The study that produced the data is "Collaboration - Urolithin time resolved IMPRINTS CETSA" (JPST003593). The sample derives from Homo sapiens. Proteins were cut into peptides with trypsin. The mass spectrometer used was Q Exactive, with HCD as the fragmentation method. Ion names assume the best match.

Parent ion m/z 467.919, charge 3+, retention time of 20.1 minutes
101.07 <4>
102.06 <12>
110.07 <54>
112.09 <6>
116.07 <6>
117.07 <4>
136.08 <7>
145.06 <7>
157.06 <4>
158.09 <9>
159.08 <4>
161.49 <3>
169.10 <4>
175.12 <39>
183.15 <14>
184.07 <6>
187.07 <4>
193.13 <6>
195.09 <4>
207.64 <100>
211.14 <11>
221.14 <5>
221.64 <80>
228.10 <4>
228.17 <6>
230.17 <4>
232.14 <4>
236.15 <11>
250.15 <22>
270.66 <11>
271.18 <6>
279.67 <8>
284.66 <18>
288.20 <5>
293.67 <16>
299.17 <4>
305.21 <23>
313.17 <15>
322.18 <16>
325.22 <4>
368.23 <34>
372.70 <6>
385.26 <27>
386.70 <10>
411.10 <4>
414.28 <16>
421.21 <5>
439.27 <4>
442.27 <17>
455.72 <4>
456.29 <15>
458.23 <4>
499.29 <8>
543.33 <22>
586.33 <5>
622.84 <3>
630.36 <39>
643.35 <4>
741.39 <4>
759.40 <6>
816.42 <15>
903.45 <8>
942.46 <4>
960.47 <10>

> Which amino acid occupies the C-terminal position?
The residue is arginine (R).

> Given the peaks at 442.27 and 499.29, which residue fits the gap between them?
The step is 57.02; glycine (G) has residue mass 57.02 and matches it.

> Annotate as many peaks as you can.
221.64 [b1++], 110.07 [imm(H)], 630.36 [y6], 175.12 [y1], 368.23 [y3-NH3], 385.26 [y3], 305.21 [tag ion], 250.15 [b2++], 543.33 [y5], 284.66 [b3-H2O++], 442.27 [b1], 322.18 [b4++], 293.67 [b3++], 414.28 [a1], 456.29 [y4], 313.17 [b4-H2O++], 816.42 [y8], 183.15 [PL-CO internal], 102.06 [imm(E)], 211.14 [PL internal], 386.70 [b5++], 960.47 [y10], 158.09 [y1-NH3], 903.45 [y9], 499.29 [b2], 145.06 [GS internal], 112.09 [imm(R-NH3)], 193.13 [y3++], 759.40 [y7], 271.18 [y2-NH3], 288.20 [y2], 586.33 [b3], 421.21 [b6-H2O++], 187.07 [GE internal], 439.27 [y4-NH3], 159.08 [SA internal], 643.35 [b4], 117.07 [GS-CO internal], 942.46 [y10-H2O], 741.39 [y7-H2O], 169.10 [AP internal]

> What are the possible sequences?
(+304.21)-HGSGESSAPLR [99%]

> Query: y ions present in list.
y1, y2, y3, y4, y5, y6, y7, y8, y9 and y10.